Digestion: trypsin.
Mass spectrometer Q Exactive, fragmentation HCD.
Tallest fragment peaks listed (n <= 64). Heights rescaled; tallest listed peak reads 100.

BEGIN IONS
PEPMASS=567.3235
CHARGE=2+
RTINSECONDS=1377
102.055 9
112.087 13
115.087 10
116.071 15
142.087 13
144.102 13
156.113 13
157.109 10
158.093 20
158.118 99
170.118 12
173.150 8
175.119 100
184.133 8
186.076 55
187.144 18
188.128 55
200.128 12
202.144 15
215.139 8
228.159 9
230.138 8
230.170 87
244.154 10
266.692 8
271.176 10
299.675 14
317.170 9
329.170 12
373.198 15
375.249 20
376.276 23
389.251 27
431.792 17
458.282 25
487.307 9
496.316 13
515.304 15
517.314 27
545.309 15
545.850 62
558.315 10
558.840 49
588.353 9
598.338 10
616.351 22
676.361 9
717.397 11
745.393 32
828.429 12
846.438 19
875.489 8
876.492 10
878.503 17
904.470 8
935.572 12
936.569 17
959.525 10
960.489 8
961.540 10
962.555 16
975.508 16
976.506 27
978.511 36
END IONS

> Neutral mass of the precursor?
1132.632 Da, i.e. (m/z − 1.00728) × 2.

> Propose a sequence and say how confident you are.
[TMT6plex]-K[Succinyl]GTETLR, probability 90%

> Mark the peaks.
ion	m/z
y1	175.119
cleaved tag	230.170
b4	745.393
y3	389.251
b1	458.282
b3	616.351
y1-17	158.093
b5	846.438
b4^2	373.198
b2	515.304
Imm-R-17	112.087
b5-18	828.429
a4	717.397
y1-18	157.109
b3-18	598.338
y2-17	271.176
prec-18^2	558.315
b6	959.525
y6	676.361
a3	588.353
Imm-E	102.055
a2	487.307

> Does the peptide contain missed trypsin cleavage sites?
None were missed.

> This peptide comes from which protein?
Obscurin (Obscn, A2AAJ9), residues 3739 to 3745.

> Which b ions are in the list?
b1, b2, b3, b4, b5 and b6.

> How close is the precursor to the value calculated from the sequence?
The expected m/z is 567.3218, making the error +3.0 ppm.